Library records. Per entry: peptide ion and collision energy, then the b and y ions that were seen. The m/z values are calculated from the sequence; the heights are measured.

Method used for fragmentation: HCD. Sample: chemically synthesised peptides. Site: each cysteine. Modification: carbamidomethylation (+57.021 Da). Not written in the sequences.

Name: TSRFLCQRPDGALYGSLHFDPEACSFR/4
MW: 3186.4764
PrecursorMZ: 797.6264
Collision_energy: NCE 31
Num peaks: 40
175.119 8 y1
189.087 1 b2
285.129 5 y4++
322.187 1 y2
345.188 3 b3
383.189 1 b6++
409.219 2 y3
433.695 10 y7++
525.269 7 b8++
569.250 3 y4
574.951 1 b15+++
603.962 2 b16+++
605.341 2 b5
631.309 33 b10++
633.272 26 y10++
640.287 12 y5
659.820 1 b11++
687.343 27 b18+++
689.814 1 y11++
695.338 4 b12++
736.365 10 b19+++
751.880 13 b13++
765.371 2 b6
774.708 89 b20+++
807.059 1 b21+++
833.412 3 b14++
843.372 6 y14++
850.073 3 b22+++
861.923 8 b15++
866.383 100 y7
873.752 1 b23+++
905.439 26 b16++
961.981 64 b17++
963.944 7 y17++
981.409 29 y8
1030.510 5 b18++
1069.984 2 y19++
1128.478 31 y9
1161.558 2 b20++
1265.537 5 y10

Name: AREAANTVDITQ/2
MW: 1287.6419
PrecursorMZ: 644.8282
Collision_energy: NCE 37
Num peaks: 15
147.076 33 y1
228.146 2 b2
248.124 36 y2
357.188 2 b3
357.680 4 b7++
361.208 1 y3
428.225 2 b4
499.262 4 b5
571.794 1 b11++
613.305 9 b6
714.353 15 b7
813.421 6 b8
928.448 100 b9
1041.532 6 b10
1142.580 3 b11

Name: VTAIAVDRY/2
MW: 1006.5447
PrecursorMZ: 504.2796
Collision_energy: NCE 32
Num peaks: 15
182.081 4 y1
201.123 20 b2
272.160 8 b3
312.161 1 y5++
338.182 19 y2
368.703 2 y6++
385.245 2 b4
453.209 9 y3
456.282 1 b5
552.278 29 y4
623.315 100 y5
736.399 42 y6
807.436 76 y7
826.478 1 b8
908.484 23 y8

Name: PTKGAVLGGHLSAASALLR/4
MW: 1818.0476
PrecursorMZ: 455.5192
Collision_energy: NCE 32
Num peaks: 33
175.119 45 y1
199.108 16 b2
201.147 6 y3++
228.134 18 b5++
277.668 10 b6++
288.203 72 y2
306.843 6 b10+++
327.203 16 b3
373.549 18 b12+++
391.232 11 b9++
397.228 10 b13+++
401.287 100 y3
422.582 23 y13+++
455.261 93 b5
455.605 6 y14+++
459.761 48 b10++
472.324 74 y4
516.303 19 b11++
519.806 8 y10++
554.330 32 b6
559.356 81 y5
559.819 27 b12++
576.828 32 y12++
595.338 34 b13++
630.393 27 y6
630.857 28 b14++
633.370 37 y13++
674.373 10 b15++
701.430 29 y7
709.891 5 b16++
746.933 6 y16++
788.462 58 y8
901.547 18 y9

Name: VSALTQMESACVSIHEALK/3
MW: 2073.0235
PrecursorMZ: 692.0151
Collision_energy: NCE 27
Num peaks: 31
147.113 7 y1
187.108 18 b2
258.145 17 b3
260.197 4 y2
299.171 2 y5++
331.234 4 y3
371.229 12 b4
399.229 18 y7++
460.277 4 y4
472.277 3 b5
528.779 3 y9++
564.298 5 y10++
597.336 15 y5
607.814 8 y11++
672.335 17 y12++
710.420 6 y6
731.376 3 b7
737.855 41 y13++
797.452 28 y7
801.884 34 y14++
852.408 100 y15++
872.406 2 b16++
896.520 12 y8
908.950 37 y16++
944.469 54 y17++
987.985 46 y18++
1056.551 14 y9
1127.588 10 y10
1214.620 16 y11
1343.662 13 y12
1474.703 10 y13

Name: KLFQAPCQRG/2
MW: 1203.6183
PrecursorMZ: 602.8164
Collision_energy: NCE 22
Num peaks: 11
242.186 21 b2
389.255 11 b3
517.313 15 b4
538.769 10 y9++
565.300 16 b9++
588.350 35 b5
617.282 83 y5
688.320 56 y6
816.378 26 y7
963.447 100 y8
1076.531 45 y9

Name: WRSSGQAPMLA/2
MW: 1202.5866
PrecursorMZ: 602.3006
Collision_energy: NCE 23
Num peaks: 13
203.139 35 y2
387.188 6 b7++
431.232 52 y4
435.714 51 b8++
501.235 48 b9++
502.269 9 y5
509.261 4 y10++
557.777 61 b10++
702.332 15 b6
773.369 100 b7
774.381 27 y8
1001.462 88 b9
1017.515 3 y10

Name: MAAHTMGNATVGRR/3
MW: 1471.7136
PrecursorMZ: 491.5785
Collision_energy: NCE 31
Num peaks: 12
175.119 11 y1
203.085 22 b2
274.122 6 b3
388.242 2 y3
411.181 6 b4
415.733 8 y8++
481.253 27 y9++
512.229 2 b5
531.777 100 y10++
600.307 48 y11++
635.825 60 y12++
671.344 52 y13++

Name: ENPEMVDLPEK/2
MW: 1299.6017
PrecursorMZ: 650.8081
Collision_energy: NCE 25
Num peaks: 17
147.113 2 y1
244.093 13 b2
276.155 1 y2
341.146 1 b3
373.208 13 y3
470.188 2 b4
486.292 8 y4
529.265 100 y9++
586.287 2 y10++
601.229 1 b5
601.319 14 y5
700.388 15 y6
815.324 1 b7
831.428 15 y7
928.408 1 b8
960.471 5 y8
1057.523 30 y9

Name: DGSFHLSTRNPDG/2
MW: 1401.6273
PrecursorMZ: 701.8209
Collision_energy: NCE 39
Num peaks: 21
173.056 18 b2
191.066 4 y2
260.088 26 b3
288.119 33 y3
402.162 4 y4
407.156 2 b4
498.746 19 y9++
501.244 4 b9++
544.215 29 b5
558.263 11 y5
558.265 11 b10++
606.791 2 b11++
657.299 10 b6
659.311 14 y6
744.331 3 b7
746.343 100 y7
859.427 87 y8
996.486 28 y9
1001.480 3 b9
1115.523 2 b10
1143.554 5 y10

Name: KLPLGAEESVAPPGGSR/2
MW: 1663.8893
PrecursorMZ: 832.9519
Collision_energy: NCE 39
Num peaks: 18
175.119 34 y1
242.186 7 b2
262.151 4 y2
319.172 4 y3
339.239 3 b3
376.194 7 y4
473.247 18 y5
570.299 100 y6
641.337 52 y7
712.362 4 y15++
740.405 18 y8
827.437 47 y9
956.480 28 y10
1085.522 25 y11
1156.559 12 y12
1213.581 45 y13
1326.665 14 y14
1423.718 14 y15

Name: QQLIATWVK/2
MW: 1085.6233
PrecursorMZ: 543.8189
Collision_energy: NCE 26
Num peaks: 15
147.113 12 y1
246.181 9 y2
257.124 12 b2
359.218 1 y6++
370.208 5 b3
415.760 3 y7++
432.261 9 y3
483.293 1 b4
533.308 25 y4
554.330 1 b5
604.345 100 y5
717.429 46 y6
830.513 46 y7
940.525 1 b8
958.572 3 y8

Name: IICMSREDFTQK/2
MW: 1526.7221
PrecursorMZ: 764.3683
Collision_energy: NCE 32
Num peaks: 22
147.113 51 y1
227.175 34 b2
275.171 22 y2
376.219 26 y3
387.206 26 b3
503.228 4 b8++
523.287 38 y4
638.314 6 y5
651.284 53 y10++
707.826 37 y11++
761.380 10 b6
767.357 5 y6
890.422 7 b7
923.458 4 y7
1005.449 100 b8
1010.490 18 y8
1141.531 27 y9
1152.518 31 b9
1253.565 48 b10
1301.561 86 y10
1381.624 34 b11
1414.645 10 y11